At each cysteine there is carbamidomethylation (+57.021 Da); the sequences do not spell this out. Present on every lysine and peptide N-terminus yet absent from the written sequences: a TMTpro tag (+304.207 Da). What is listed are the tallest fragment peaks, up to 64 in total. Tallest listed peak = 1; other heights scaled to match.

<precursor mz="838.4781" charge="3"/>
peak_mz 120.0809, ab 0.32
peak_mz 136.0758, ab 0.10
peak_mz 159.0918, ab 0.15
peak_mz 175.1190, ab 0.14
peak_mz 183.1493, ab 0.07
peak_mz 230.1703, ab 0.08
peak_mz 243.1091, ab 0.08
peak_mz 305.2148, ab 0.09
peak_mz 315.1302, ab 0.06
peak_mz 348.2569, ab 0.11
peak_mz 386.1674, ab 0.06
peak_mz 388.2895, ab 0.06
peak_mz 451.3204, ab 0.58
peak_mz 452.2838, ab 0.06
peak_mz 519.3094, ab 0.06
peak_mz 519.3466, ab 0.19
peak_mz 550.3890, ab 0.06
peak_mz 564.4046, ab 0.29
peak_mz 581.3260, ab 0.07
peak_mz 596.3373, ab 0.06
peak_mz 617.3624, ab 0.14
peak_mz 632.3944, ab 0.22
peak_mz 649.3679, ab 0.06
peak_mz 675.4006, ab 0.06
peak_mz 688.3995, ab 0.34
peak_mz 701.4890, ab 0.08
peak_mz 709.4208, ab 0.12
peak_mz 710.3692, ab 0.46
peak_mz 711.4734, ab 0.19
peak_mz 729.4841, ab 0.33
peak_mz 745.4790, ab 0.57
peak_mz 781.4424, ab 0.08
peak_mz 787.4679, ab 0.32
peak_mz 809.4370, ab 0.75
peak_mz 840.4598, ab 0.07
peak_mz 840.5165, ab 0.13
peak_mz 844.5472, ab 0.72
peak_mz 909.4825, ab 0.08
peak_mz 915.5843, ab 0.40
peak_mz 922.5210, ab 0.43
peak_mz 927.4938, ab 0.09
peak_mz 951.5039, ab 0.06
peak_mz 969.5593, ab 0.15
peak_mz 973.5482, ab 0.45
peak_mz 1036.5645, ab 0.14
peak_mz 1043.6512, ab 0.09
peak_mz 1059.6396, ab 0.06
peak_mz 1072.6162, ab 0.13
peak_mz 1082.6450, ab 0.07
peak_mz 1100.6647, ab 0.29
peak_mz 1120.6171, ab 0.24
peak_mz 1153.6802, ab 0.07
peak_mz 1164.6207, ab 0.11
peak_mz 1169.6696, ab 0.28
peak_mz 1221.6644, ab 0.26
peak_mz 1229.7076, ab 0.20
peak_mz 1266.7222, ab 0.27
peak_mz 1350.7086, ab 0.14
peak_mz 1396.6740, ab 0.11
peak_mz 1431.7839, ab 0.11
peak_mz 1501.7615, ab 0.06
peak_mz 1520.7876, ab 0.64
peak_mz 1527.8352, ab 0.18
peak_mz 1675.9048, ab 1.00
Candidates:
* DVLLVAQGEMALEEFLK: very strong
Modifications: only the fixed ones
Formula: C102[13C]14H191N21[15N]4O33S
Precursor error: +0.7 ppm
Share of listed intensity explained: 36%
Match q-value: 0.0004
Assigned peaks:
F immonium: 120.0809
intact tag: 305.2148
internal QGE: 315.1302
internal AQGE: 386.1674
y1+: 451.3204
b2+: 519.3094
y2+: 564.4046
b3+: 632.3944
y3+: 711.4734
b4+: 745.4790
y4+: 840.5165
b5+: 844.5472
b6+: 915.5843
y5+: 969.5593
b7+: 1043.6512
y6+: 1082.6450
b8+: 1100.6647
y7+: 1153.6802
b9+: 1229.7076
b11+: 1431.7839
b12-NH3+: 1527.8352

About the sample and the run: This one is from Rattus norvegicus. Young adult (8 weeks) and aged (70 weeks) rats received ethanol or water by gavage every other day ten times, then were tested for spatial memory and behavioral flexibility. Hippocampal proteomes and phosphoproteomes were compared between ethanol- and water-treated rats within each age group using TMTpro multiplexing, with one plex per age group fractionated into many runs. The protease here was trypsin. What were the spectra measured on? Q Exactive HF.